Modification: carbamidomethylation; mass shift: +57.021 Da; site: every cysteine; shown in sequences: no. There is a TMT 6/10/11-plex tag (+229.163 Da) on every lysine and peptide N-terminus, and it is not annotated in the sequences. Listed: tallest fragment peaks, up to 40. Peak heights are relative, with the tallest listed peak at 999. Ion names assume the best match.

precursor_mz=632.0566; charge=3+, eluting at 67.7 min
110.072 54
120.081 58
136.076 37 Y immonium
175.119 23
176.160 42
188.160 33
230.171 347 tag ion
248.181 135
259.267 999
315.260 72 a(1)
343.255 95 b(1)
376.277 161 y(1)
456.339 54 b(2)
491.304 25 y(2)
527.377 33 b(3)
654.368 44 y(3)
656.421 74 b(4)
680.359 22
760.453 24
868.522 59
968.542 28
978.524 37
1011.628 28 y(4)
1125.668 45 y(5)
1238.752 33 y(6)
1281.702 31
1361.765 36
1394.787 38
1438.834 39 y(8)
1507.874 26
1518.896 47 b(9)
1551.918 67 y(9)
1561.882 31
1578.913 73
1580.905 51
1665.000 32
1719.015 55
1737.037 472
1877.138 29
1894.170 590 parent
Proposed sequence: LLAEINKYDK
Probability correct: 99%
PTMs: only the fixed ones | Chemical formula: C79[13C]12H151N16[15N]3O23 | Cleavages seen: 9 of 9 | From protein: UPF0749 protein YlxX (ylxX, Q45544) | Residues: 56-65 | Residues the ladder does not order: none

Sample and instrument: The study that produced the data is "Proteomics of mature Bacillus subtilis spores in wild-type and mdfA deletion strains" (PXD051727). Sample species: Bacillus subtilis PY79. The proteins had been digested by trypsin. Instrument = Orbitrap Fusion.